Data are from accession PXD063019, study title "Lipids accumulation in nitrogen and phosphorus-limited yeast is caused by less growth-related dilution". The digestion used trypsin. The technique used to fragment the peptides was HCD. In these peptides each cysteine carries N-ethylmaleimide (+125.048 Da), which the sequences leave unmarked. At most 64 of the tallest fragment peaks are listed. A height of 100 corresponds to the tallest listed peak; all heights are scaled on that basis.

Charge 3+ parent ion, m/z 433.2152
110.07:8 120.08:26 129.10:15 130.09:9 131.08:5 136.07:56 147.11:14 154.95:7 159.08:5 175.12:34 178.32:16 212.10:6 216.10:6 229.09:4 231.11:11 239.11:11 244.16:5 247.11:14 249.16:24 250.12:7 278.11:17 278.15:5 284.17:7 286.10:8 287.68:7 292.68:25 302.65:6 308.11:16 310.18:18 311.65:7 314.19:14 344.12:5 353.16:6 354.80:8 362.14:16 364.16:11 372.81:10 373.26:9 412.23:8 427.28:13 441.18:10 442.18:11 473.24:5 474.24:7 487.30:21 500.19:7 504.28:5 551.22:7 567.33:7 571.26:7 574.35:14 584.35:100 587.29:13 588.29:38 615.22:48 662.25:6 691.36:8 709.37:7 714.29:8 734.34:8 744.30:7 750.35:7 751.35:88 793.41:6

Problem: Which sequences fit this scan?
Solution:
#1 THNM[+15.9949]DVPNVVR (high)

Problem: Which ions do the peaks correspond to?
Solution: y1 (175.12), y3 (373.26), y4 (487.30), y5 (584.35), y5(2+) (292.68), b2 (239.11), b3 (353.16), b4 (500.19), b5 (615.22), b5(2+) (308.11), b6 (714.29), y5-NH3 (567.33), y5-NH3(2+) (284.17), b5-CH4SO (551.22), int. M[+15.9949]DV (362.14), imm. H (110.07)